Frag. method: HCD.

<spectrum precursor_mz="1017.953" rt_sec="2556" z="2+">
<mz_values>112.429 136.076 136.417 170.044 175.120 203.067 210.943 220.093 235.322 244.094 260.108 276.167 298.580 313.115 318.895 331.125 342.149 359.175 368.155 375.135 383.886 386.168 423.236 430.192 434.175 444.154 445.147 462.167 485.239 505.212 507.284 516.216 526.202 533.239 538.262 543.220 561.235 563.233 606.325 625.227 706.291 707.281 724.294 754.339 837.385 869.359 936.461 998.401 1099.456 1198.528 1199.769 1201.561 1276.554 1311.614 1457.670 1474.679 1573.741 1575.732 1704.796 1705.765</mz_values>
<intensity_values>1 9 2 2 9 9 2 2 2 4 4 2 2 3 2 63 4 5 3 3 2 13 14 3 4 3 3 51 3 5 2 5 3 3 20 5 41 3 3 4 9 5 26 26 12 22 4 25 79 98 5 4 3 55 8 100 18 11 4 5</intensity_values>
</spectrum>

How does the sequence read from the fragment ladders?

The uncharged mass of the precursor at m/z 1017.953 (2+) is 2033.891 Da.

Starting from water plus a proton (19.018), the y series reads from the C-terminus:
y1 175.120: +156.102 = R
y2 276.167: +101.047 = T
y3 423.236: +147.069 = F
y4 538.262: +115.026 = D
y6 754.339: +216.077 = tentatively D + T, or E + S, order unknown
y7 869.359: +115.020 = D
y8 998.401: +129.042 = E
y9 1099.456: +101.055 = T
y10 1198.528: +99.072 = V
y11 1311.614: +113.086 = L/I
y12 1474.679: +163.065 = Y
y13 1573.741: +99.062 = V
y14 1704.796: +131.055 = M
Last y ion to whole peptide (MH+): 330.10 = unidentified residues

b series, read from the N-terminus, starting from a proton (1.007):
b2 203.067: +202.060 = tentatively A + M, or D + S, order unknown
b3 331.125: +128.058 = Q
b4 462.167: +131.042 = M
b5 561.235: +99.068 = V
b6 724.294: +163.059 = Y
b7 837.385: +113.091 = L/I
b8 936.461: +99.076 = V

Sequence with mass gaps: <202.060>QMVYLVTED<216.077>DFTR. Each L may be isoleucine.

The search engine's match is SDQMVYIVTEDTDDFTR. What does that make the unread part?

The gap of 202.060 is SD, calculated 202.059.
The gap of 216.077 is TD, calculated 216.075.
The whole peptide comes to 2033.889 Da, against 2033.891 measured.

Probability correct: 99%
Assignments: y1 (175.12) | y2 (276.17) | y3 (423.24) | y4 (538.26) | y6 (754.34) | y7 (869.36) | y8 (998.40) | y9 (1099.46) | y10 (1198.53) | y11 (1311.61) | y12 (1474.68) | y13 (1573.74) | y14 (1704.80) | b2 (203.07) | b3 (331.13) | b4 (462.17) | b5 (561.24) | b6 (724.29) | b7 (837.39) | b8 (936.46) | b3-H2O (313.12) | b4-H2O (444.15) | b5-H2O (543.22) | b6-H2O (706.29) | a4 (434.18) | a5 (533.24) | int(DQ) (244.09) | int(QM) (260.11) | int(QMV) (359.18) | int(DQM) (375.14) | immonium Y (136.08)